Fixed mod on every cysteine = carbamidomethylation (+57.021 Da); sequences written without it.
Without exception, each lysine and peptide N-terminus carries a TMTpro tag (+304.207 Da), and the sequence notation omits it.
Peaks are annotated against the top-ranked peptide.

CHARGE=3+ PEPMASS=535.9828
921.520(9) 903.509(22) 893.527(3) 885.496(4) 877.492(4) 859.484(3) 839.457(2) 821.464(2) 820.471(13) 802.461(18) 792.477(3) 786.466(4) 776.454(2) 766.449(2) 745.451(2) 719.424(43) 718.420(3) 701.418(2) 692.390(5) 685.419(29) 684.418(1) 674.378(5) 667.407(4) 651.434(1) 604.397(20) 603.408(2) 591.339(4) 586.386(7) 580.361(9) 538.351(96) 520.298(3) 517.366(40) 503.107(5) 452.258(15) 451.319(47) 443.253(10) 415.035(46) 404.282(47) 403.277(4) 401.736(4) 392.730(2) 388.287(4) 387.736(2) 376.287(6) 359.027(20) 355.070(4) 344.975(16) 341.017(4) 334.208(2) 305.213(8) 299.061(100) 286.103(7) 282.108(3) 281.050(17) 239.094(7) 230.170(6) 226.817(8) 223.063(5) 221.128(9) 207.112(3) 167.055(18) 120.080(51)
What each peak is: 451.319 is y1+ +K, 538.351 is y2+ +S, 685.419 is y3+ +F, 786.466 is y4+ +T, 404.282 is b1+ +V, 517.366 is b2+ +L, 604.397 is b3+ +S, 719.424 is b4+ +D, 820.471 is b5+ +T, 921.520 is b6+ +T, 667.407 is y3-H2O+, 334.208 is y3-H2O++, 586.386 is b3-H2O+, 701.418 is b4-H2O+, 802.461 is b5-H2O+, 903.509 is b6-H2O+, 376.287 is a1+, 792.477 is a5+, 893.527 is a6+, 120.080 is imm(F), 305.213 is tag ion
Match: VLSDTTFSK
Match probability: 99%
Mods: only the fixed ones | Molecular formula: C60[13C]14H122N12[15N]4O22 | Calculated monoisotopic mass: 1604.9271 Da | Mass error: -0.3 ppm | Explained intensity: 56% | Protein match: Glutamine transport system substrate-binding protein (glnH, Q6MPM3) | Organism: Bdellovibrio bacteriovorus | Precursor neutral mass: 1604.927 Da | Order taken from the database: none

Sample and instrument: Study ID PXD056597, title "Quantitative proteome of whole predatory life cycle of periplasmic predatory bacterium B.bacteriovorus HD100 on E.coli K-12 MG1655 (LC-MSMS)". The material is from Bdellovibrio bacteriovorus HD100. Sample details: strain: HD100 and K-12 MG1655; material: cell pellet; genotype: wild type; medium: Ca/HEPES buffer. The peptides come from proteins digested with trypsin. Mass spectrometer used: Orbitrap Fusion Lumos.